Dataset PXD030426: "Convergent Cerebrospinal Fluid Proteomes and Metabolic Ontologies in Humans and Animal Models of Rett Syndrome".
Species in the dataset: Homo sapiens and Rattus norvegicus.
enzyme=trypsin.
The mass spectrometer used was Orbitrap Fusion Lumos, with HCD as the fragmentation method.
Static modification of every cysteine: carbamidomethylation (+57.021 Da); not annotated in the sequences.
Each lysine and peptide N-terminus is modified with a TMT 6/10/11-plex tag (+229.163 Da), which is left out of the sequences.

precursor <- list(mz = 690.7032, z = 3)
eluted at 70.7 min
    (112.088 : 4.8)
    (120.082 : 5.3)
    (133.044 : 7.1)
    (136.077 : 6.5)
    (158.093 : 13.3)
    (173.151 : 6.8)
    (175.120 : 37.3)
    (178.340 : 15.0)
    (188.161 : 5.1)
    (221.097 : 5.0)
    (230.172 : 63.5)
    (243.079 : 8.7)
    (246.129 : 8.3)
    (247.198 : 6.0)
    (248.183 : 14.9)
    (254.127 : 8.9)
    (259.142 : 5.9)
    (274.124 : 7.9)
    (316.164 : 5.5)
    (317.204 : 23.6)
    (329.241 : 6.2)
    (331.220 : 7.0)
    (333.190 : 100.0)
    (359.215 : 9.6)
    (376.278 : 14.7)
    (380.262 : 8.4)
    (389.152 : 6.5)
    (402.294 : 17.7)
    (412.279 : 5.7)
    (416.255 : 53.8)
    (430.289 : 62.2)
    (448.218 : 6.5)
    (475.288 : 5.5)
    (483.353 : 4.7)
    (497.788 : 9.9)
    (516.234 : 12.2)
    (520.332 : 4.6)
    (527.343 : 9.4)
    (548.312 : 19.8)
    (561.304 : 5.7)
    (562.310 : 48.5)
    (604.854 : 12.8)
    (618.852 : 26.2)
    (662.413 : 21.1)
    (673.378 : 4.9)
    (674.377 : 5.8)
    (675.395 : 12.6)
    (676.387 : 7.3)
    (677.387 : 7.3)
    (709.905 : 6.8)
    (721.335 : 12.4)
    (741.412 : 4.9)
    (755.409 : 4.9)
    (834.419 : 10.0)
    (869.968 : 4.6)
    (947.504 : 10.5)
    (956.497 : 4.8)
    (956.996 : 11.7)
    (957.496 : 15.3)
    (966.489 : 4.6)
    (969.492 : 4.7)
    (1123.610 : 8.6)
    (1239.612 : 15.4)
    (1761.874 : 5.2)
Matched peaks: 175.120 (y1), 333.190 (y3), 448.218 (y4), 561.304 (y5), 721.335 (y6), 834.419 (y7), 947.504 (y8), 1239.612 (y10), 359.215 (b1), 416.255 (b3(2+)), 497.788 (b4(2+)), 1123.610 (b5), 562.310 (b5(2+)), 618.852 (b6(2+)), 675.395 (b7(2+)), 755.409 (b8(2+)), 158.093 (y1-17), 259.142 (y2-17), 316.164 (y3-17), 331.220 (a1), 246.129 (internal LC-28), 274.124 (internal LC), 389.152 (internal CLD), 112.088 (R-17 immonium), 133.044 (C(cam) immonium), 136.077 (Y immonium), 230.172 (whole tag)
Proposed peptide: EKDYELLCLDGTR
Probability correct: 99%
Other possibilities: none close
Chemical formula: C84[13C]8H150N20[15N]2O29S
Calculated monoisotopic mass: 2069.0869 Da
Intensity explained: 56%
Bonds covered: 10 of 12
Protein's organism: Homo sapiens
Measured neutral mass: 2069.088 Da